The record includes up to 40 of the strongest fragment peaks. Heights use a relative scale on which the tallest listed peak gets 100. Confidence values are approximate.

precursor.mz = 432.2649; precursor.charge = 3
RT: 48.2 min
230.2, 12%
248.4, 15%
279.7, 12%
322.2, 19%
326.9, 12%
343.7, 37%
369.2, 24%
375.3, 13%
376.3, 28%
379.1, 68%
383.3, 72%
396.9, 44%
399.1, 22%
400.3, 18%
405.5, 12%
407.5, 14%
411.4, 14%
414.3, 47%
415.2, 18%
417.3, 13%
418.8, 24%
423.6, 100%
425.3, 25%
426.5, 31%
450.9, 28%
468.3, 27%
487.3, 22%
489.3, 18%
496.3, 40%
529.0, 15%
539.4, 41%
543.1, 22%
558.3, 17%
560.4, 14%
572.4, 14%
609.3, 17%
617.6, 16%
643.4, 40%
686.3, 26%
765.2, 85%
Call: (tmt)-TGIAAIAVHGR
Match confidence: good
Close rivals: none close
Mods: a TMT 6/10/11-plex tag on the N-terminus
Molecular formula: C54[13C]4H100N17[15N]O15
Theoretical neutral mass: 1293.7720 Da
Error: +0.7 ppm
Cleavages seen: 5 of 10
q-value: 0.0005
Protein: tRNA-dihydrouridine(20) synthase [NAD(P)+]-like (DUS2, Q9NX74)
Taxon: Homo sapiens
Measured neutral mass: 1293.773 Da
Marked peaks: b6++ (379.1), b7++ (414.3), y5 (539.4), b5 (643.4), precursor-H2O+++ (426.5), y4 (468.3), y3 (369.2), b4 (572.4), b7-H2O++ (405.5), y6++ (326.9)

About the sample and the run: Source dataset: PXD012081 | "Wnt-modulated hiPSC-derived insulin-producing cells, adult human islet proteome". The biological source of the sample is Homo sapiens. Digested with trypsin. Instrument: Orbitrap Fusion, CID. Fragment masses are of low resolution, good to about 0.5 m/z.